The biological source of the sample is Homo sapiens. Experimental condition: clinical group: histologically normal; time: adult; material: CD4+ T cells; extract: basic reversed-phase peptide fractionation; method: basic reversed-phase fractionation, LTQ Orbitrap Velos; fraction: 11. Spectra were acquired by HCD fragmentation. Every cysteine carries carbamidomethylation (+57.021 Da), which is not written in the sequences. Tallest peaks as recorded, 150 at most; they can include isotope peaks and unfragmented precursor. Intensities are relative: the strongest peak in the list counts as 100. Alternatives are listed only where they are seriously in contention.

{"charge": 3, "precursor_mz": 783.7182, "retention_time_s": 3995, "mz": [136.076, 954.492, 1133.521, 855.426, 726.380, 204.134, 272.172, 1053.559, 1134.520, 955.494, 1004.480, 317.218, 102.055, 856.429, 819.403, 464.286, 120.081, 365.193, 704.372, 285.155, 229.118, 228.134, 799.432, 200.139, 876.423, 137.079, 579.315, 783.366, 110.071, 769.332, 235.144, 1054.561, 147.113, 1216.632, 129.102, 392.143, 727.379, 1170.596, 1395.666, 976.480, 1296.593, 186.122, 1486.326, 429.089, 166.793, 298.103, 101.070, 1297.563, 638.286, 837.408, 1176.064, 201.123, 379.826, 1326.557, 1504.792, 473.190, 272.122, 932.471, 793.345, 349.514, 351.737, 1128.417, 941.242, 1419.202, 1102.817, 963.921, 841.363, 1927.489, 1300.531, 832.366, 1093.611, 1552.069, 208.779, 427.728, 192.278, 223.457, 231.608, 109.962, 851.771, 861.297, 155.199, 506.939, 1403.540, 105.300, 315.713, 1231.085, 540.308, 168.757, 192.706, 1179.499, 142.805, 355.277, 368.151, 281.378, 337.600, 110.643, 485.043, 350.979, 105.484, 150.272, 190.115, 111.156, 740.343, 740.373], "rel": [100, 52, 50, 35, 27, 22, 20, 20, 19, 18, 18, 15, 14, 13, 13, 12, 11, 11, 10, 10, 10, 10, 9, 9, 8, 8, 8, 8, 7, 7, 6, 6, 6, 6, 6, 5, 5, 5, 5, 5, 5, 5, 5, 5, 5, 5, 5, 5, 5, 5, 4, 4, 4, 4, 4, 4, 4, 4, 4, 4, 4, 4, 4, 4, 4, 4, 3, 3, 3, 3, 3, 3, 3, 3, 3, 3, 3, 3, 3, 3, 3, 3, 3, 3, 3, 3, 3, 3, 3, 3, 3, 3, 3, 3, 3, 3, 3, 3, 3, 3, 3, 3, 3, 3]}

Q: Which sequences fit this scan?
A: NLHPELDGQEYVVEFDFLGK
Certainty: 99%

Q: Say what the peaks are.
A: 101.070 imm Q, 102.055 imm E, 110.071 imm H, 120.081 imm F, 129.102 y1-18, 136.076 imm Y, 137.079 imm Y 13C, 147.113 y1, 186.122 y2-18, 200.139 a2, 201.123 internal-LD-28, 204.134 y2, 228.134 b2, 229.118 internal-LD, 317.218 y3, 365.193 b3, 392.143 internal-EFD, 464.286 y4, 579.315 y5, 704.372 b6, 726.380 y6, 727.379 y6 13C, 819.403 b7, 837.408 y7-18, 855.426 y7, 856.429 y7 13C, 876.423 b8, 954.492 y8, 955.494 y8 13C, 976.480 a9, 1004.480 b9, 1053.559 y9, 1054.561 y9 13C, 1133.521 b10, 1134.520 b10 13C, 1216.632 y10, 1296.593 b11, 1395.666 b12

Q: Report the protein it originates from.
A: DNA topoisomerase 1 (TOP1, P11387), residues 513 to 532.

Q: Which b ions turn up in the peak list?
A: b2, b3, b6, b7, b8, b9, b10, b11 and b12.

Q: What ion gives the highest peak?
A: m/z 136.076 is imm Y: the immonium ion of tyrosine.

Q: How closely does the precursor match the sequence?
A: The m/z should be 783.7181 in theory, so the error is +0.1 ppm.